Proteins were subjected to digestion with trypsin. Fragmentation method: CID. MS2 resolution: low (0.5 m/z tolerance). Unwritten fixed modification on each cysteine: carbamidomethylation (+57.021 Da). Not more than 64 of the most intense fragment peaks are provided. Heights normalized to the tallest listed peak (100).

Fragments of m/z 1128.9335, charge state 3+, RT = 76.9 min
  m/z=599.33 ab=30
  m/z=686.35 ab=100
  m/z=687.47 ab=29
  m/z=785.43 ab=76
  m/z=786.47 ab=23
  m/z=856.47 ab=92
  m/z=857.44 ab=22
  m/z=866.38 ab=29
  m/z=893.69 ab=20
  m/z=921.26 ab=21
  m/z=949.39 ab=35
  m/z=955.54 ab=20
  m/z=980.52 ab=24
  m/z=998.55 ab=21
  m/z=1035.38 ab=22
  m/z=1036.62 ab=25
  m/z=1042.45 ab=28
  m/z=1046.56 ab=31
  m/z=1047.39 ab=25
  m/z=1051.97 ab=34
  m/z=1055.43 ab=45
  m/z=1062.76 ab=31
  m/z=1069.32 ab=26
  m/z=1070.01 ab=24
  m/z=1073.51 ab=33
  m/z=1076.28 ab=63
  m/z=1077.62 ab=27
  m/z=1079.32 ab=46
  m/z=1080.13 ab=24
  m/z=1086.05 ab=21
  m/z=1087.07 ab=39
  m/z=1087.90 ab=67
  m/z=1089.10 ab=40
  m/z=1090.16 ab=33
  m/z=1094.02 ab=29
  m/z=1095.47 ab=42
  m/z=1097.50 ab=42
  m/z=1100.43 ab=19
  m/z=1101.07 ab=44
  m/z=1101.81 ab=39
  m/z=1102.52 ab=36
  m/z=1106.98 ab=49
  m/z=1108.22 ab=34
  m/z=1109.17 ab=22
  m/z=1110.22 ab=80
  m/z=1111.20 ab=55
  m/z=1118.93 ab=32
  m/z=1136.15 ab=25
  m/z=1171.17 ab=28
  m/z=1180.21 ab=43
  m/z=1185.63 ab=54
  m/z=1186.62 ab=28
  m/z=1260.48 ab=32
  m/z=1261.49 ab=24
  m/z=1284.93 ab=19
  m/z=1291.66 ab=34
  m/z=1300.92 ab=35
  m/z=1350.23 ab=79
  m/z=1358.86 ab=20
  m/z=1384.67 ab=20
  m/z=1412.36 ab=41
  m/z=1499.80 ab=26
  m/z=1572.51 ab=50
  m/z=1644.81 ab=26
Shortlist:
* LKPPFPAN[Deamidated]AGLYGCPTTVTNVETVAVSPTILR, 75%
Assigned peaks:
  m/z=599.33 ab=30 label=y5
  m/z=686.35 ab=100 label=y6
  m/z=687.47 ab=29 label=y6 M+1
  m/z=785.43 ab=76 label=y7
  m/z=786.47 ab=23 label=y7 M+1
  m/z=856.47 ab=92 label=y8
  m/z=857.44 ab=22 label=y8 M+1
  m/z=866.38 ab=29 label=b8
  m/z=893.69 ab=20 label=unknown
  m/z=921.26 ab=21 label=unknown
  m/z=949.39 ab=35 label=y18^2
  m/z=955.54 ab=20 label=y9
  m/z=980.52 ab=24 label=unknown
  m/z=998.55 ab=21 label=unknown
  m/z=1035.38 ab=22 label=unknown
  m/z=1036.62 ab=25 label=unknown
  m/z=1042.45 ab=28 label=b20-NH3^2 or b20-H2O^2
  m/z=1046.56 ab=31 label=unknown
  m/z=1047.39 ab=25 label=unknown
  m/z=1051.97 ab=34 label=unknown
  m/z=1055.43 ab=45 label=unknown
  m/z=1062.76 ab=31 label=unknown
  m/z=1069.32 ab=26 label=unknown
  m/z=1070.01 ab=24 label=unknown
  m/z=1073.51 ab=33 label=unknown
  m/z=1076.28 ab=63 label=unknown
  m/z=1077.62 ab=27 label=unknown
  m/z=1079.32 ab=46 label=unknown
  m/z=1080.13 ab=24 label=unknown
  m/z=1086.05 ab=21 label=unknown
  m/z=1087.07 ab=39 label=unknown
  m/z=1087.90 ab=67 label=unknown
  m/z=1089.10 ab=40 label=unknown
  m/z=1090.16 ab=33 label=unknown
  m/z=1094.02 ab=29 label=unknown
  m/z=1095.47 ab=42 label=unknown
  m/z=1097.50 ab=42 label=unknown
  m/z=1100.43 ab=19 label=b21^2
  m/z=1101.07 ab=44 label=unknown
  m/z=1101.81 ab=39 label=unknown
  m/z=1102.52 ab=36 label=unknown
  m/z=1106.98 ab=49 label=unknown
  m/z=1108.22 ab=34 label=unknown
  m/z=1109.17 ab=22 label=unknown
  m/z=1110.22 ab=80 label=unknown
  m/z=1111.20 ab=55 label=unknown
  m/z=1118.93 ab=32 label=unknown
  m/z=1136.15 ab=25 label=unknown
  m/z=1171.17 ab=28 label=unknown
  m/z=1180.21 ab=43 label=unknown
  m/z=1185.63 ab=54 label=y11
  m/z=1186.62 ab=28 label=y11 M+1
  m/z=1260.48 ab=32 label=y24^2
  m/z=1261.49 ab=24 label=unknown
  m/z=1284.93 ab=19 label=y12
  m/z=1291.66 ab=34 label=unknown
  m/z=1300.92 ab=35 label=b25^2
  m/z=1350.23 ab=79 label=b26^2
  m/z=1358.86 ab=20 label=unknown
  m/z=1384.67 ab=20 label=b27-H2O^2
  m/z=1412.36 ab=41 label=unknown
  m/z=1499.80 ab=26 label=y14
  m/z=1572.51 ab=50 label=y30^2
  m/z=1644.81 ab=26 label=unknown